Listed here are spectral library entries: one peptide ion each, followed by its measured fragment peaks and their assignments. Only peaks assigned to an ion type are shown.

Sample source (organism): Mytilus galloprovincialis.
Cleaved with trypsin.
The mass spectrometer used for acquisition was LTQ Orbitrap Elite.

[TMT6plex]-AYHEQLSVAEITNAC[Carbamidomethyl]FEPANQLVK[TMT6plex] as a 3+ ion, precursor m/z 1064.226
[1357.693, 304] [b(10)] [1274.725, 99] [y(9)] [1228.644, 513] [b(9)] [1157.616, 278] [b(8)] [1139.598, 161] [b(8)-H2O] [1127.655, 100] [y(8)] [1058.550, 747] [b(7)] [1040.538, 828] [b(7)-H2O]
[998.619, 999] [y(7)] [971.515, 356] [b(6)] [943.518, 115] [a(6)] [901.565, 104] [y(6)] [858.430, 840] [b(5)] [830.528, 169] [y(5)] [830.434, 101] [a(5)] [730.372, 767] [b(4)]
[716.488, 212] [y(4)] [702.374, 116] [a(4)] [679.350, 162] [b(10)++] [601.329, 455] [b(3)] [588.430, 366] [y(3)] [573.333, 101] [a(3)] [486.262, 136] [b(6)++] [475.344, 556] [y(2)]
[464.271, 221] [b(2)] [411.199, 225] [int PANQ] [376.275, 730] [y(1)] [365.690, 79] [b(4)++] [301.208, 117] [b(1)] [287.136, 134] [int TNA] [283.140, 134] [int PAN] [230.170, 270] [tag ion]
[216.098, 132] [int TN] [201.087, 82] [int AE] [169.097, 105] [int PA] [141.102, 96] [int PA-CO] [133.043, 80] [immonium C(cam)] [110.071, 76] [immonium H]
Est. probability: 0.99

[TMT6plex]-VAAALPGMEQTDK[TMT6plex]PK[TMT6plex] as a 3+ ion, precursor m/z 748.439
[1588.879, 280] [y(10)] [1413.711, 71] [b(12)] [1174.712, 31] [y(6)] [1069.586, 20] [b(9)] [1046.661, 46] [y(5)] [945.609, 34] [y(4)] [830.588, 222] [y(3)] [809.510, 77] [b(7)]
[655.433, 449] [b(5)] [627.439, 88] [a(5)] [543.223, 23] [int PGMEQ] [542.349, 783] [b(4)] [514.355, 80] [a(4)] [473.328, 409] [y(2)] [471.312, 412] [b(3)] [455.318, 86] [y(2)-H2O]
[443.318, 62] [a(3)] [415.164, 66] [int PGME] [400.275, 233] [b(2)] [376.275, 166] [y(1)] [372.281, 34] [a(2)] [329.238, 243] [b(1)] [301.244, 248] [a(1)] [286.122, 47] [int PGM]
[230.170, 999] [tag ion] [214.119, 76] [int AAA]
Est. probability: 0.99